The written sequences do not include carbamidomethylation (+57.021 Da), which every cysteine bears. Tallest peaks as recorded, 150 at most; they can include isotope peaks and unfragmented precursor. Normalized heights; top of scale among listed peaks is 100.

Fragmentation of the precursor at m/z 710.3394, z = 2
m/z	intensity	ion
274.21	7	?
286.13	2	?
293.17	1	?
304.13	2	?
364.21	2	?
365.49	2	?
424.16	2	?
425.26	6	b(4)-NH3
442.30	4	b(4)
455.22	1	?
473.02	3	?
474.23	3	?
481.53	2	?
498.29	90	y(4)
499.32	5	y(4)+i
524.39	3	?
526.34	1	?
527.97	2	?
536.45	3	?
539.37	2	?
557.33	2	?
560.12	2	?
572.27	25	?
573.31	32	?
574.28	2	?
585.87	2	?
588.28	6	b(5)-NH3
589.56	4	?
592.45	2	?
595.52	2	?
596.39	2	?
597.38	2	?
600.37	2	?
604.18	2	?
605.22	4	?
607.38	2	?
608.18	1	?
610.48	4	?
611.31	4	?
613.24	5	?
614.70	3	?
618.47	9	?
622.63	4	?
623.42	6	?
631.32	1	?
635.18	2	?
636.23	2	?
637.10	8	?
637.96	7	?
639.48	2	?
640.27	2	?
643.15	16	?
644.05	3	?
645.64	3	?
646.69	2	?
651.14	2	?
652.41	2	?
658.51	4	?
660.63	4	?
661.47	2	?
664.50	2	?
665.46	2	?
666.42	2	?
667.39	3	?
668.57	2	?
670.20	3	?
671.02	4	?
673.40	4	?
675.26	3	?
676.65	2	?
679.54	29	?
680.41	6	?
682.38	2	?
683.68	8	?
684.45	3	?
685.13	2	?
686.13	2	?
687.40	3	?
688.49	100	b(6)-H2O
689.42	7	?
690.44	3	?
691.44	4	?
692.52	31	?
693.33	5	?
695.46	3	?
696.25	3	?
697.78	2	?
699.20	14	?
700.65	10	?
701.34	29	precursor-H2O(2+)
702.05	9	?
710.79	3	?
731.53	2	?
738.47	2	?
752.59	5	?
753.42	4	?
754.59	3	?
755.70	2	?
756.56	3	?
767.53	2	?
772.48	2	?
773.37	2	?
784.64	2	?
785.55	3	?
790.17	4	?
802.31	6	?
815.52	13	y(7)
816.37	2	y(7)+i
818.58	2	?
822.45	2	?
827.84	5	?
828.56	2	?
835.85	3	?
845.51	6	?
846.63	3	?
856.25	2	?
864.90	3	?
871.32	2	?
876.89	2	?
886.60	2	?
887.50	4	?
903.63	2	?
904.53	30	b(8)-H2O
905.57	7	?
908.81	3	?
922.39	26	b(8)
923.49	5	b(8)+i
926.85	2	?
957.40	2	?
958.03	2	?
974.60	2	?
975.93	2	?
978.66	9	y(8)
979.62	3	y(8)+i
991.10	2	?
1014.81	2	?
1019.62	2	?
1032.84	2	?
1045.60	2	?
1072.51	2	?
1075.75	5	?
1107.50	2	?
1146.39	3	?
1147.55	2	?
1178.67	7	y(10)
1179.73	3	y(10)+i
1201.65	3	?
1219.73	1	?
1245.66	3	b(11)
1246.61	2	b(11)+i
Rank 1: QIAEYTTDPPER
Conf.: 99%
Competing matches: none close
Chemical formula: C61H94N16O23
Theoretical neutral mass: 1418.6678 Da
Precursor mass error: -2.5 ppm
Share of listed intensity explained: 40%
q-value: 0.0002
Species: Trypanosoma brucei

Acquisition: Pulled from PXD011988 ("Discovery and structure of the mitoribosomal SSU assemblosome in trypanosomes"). Organism: Trypanosoma brucei brucei TREU927. Recorded for this sample: strain: TREU927; material: affinity-purified mitoribosomal small subunit assembly intermediate. Proteolysis was carried out with trypsin. MS used: LTQ Orbitrap Elite. MS2 resolution: low (0.5 m/z tolerance).